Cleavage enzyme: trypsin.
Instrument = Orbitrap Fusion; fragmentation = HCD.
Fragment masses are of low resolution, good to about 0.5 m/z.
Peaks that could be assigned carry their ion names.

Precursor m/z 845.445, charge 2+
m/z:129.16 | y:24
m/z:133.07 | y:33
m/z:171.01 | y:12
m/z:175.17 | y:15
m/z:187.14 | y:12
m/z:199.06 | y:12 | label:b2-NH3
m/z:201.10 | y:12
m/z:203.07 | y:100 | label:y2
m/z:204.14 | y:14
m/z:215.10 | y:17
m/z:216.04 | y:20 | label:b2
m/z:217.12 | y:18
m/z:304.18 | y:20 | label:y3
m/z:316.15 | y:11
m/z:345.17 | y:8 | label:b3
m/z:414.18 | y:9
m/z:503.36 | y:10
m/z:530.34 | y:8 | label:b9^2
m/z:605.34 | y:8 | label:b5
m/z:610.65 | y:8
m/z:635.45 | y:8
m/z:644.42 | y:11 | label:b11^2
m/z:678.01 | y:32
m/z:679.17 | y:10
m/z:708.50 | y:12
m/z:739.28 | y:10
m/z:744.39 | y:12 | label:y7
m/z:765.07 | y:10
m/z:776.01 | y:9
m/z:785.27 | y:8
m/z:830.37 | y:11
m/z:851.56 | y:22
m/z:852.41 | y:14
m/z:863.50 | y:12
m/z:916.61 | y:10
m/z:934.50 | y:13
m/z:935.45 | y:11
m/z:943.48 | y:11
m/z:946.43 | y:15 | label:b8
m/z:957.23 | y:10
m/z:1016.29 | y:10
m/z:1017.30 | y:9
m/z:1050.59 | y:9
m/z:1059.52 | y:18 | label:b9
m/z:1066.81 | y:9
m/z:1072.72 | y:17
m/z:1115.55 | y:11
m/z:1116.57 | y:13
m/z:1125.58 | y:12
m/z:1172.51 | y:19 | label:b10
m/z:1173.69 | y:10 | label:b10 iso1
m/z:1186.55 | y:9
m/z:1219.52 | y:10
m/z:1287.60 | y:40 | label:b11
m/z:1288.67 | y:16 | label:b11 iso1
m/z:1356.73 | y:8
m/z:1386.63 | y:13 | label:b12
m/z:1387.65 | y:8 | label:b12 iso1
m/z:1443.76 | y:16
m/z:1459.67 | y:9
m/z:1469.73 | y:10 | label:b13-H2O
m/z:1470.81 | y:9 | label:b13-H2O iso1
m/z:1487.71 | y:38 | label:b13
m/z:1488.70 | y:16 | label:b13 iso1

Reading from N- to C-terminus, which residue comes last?
S = serine.

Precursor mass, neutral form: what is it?
Taking the proton mass 1.00728 off the m/z and then multiplying by 2 gives 1688.875 Da.

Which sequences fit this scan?
  NTEIFRGQIIDVTPS	secure, 99%

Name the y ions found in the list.
y2, y3 and y7.